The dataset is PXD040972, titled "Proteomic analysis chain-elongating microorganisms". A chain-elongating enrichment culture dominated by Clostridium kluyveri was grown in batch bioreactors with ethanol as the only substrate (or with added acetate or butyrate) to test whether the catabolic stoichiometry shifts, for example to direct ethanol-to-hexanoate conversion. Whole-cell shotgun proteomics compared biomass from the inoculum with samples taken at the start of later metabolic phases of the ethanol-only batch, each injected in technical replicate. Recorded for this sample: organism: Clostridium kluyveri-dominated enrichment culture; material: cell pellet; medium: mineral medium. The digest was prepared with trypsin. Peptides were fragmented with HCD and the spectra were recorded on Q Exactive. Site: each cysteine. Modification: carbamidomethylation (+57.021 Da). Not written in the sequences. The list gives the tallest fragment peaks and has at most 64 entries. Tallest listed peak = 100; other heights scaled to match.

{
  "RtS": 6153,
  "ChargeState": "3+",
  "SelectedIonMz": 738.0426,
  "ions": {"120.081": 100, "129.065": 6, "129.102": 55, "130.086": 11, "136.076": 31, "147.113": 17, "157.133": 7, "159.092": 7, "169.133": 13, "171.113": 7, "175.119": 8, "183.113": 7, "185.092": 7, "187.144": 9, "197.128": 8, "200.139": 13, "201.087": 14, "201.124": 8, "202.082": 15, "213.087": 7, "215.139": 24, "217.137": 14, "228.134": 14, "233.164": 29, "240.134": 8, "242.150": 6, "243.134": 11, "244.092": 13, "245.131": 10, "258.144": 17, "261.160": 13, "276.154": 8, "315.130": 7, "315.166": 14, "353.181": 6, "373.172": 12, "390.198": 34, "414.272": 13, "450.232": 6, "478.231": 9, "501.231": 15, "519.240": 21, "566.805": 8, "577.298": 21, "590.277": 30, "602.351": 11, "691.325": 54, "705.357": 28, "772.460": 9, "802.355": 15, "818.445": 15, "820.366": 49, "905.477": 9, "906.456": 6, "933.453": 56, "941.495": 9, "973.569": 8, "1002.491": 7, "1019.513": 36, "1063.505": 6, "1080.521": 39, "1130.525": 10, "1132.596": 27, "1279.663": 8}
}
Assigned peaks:
120.081 immonium F
129.102 y1-H2O
130.086 y1-NH3
136.076 immonium Y
147.113 y1
183.113 int. IS-H2O
200.139 int. VQ-CO
201.087 int. AE
201.124 int. IS
202.082 int. SN
215.139 int. LE-CO
228.134 int. VQ
233.164 int. IF-CO
240.134 b2-H2O
242.150 int. QI
243.134 int. LE
244.092 int. EN
258.144 b2
261.160 int. IF
276.154 y2
315.130 int. AEN
315.166 b3
353.181 b6^2+
373.172 y3-NH3
390.198 y3
450.232 a4
478.231 b4
501.231 y4-H2O
519.240 y4
566.805 b10^2+
577.298 b5
590.277 y5
691.325 y6
705.357 b6
802.355 y7-H2O
818.445 b7
820.366 y7
905.477 b8
933.453 y8
1002.491 b9-NH3
1019.513 b9
1063.505 y9-NH3
1080.521 y9
1132.596 b10
1279.663 b11
What it could be:
  KEGYVQISNIFLETAENEK: very strong, 99%
Mods: none
Molecular formula: C98H154N24O34
Calculated monoisotopic mass: 2211.1059 Da
Matched intensity: 85%
Bonds covered: 17 of 18